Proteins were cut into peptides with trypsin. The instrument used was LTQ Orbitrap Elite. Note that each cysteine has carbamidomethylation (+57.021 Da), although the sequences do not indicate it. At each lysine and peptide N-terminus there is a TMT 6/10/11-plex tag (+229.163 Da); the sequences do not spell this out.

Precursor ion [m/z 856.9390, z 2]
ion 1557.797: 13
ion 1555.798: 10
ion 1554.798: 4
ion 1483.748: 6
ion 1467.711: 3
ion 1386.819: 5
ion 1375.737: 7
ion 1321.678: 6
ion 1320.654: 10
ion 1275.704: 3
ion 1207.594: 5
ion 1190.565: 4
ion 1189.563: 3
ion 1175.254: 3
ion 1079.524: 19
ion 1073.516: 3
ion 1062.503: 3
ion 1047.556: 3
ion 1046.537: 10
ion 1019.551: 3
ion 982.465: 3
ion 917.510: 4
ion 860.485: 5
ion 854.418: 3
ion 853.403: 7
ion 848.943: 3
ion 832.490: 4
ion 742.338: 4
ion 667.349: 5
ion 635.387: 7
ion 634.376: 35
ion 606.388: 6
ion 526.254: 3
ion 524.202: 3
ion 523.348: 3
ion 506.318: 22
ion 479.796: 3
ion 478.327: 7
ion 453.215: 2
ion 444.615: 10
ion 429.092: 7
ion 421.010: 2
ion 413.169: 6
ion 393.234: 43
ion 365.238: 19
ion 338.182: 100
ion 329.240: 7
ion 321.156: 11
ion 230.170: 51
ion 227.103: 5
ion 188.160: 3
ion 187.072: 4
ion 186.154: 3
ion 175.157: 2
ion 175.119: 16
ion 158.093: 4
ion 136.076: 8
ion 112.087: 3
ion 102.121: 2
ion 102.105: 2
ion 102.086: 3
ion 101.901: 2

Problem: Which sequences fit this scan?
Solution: YIQPEGEITDYR - secure

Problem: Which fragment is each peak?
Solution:
112.087,imm(R-NH3)
136.076,imm(Y)
158.093,y1-NH3
175.119,y1
187.072,internal EG
227.103,internal PE
230.170,cleaved tag
321.156,y2-NH3
338.182,y2
365.238,a1
393.234,b1
413.169,internal PEGE
453.215,y3
478.327,a2
506.318,b2
526.254,internal PEGEI
606.388,a3
634.376,b3
667.349,y5
853.403,y7
860.485,b5
917.510,b6
982.465,y8
1046.537,b7
1189.563,y10-H2O
1190.565,y10-H2O+i
1320.654,y11